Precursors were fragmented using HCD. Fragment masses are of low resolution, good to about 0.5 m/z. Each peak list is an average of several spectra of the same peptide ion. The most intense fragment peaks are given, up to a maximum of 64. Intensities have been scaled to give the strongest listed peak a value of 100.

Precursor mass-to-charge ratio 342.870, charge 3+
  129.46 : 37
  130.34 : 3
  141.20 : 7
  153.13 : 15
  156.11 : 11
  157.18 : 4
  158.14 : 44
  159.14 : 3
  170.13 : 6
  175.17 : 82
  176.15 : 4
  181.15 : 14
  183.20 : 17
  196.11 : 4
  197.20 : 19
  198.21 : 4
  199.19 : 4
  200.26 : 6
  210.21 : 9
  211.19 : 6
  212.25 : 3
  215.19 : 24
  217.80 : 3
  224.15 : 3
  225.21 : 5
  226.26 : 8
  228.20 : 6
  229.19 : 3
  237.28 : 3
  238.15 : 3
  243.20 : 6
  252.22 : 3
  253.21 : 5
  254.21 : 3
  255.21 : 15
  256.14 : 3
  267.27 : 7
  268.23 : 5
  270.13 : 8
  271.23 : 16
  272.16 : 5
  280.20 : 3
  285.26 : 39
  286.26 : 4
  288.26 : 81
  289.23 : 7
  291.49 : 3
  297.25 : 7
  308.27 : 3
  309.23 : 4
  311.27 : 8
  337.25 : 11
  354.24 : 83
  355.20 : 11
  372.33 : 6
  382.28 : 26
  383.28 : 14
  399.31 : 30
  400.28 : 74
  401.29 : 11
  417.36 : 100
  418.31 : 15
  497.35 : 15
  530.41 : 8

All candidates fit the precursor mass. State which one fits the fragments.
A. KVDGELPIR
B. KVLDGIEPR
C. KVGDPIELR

Best fit: C
How many b and y ions match? 5 for A, 6 for B and 9 for C.

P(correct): 0.99
Peak assignments:
| m/z | ion |
|---|---|
| 175.17 | y1 |
| 288.26 | y2 |
| 417.36 | y3 |
| 530.41 | y4 |
| 228.20 | b2 |
| 285.26 | b3 |
| 497.35 | b5 |
| 158.14 | y1-NH3 |
| 271.23 | y2-NH3 |
| 399.31 | y3-H2O |
| 210.21 | b2-H2O |
| 267.27 | b3-H2O |
| 382.28 | b4-H2O |
| 200.26 | a2 |
| 400.28 | b4 or y7^2 |
| 337.25 | precursor-H2O^3 |
| 418.31 | y3 isotope |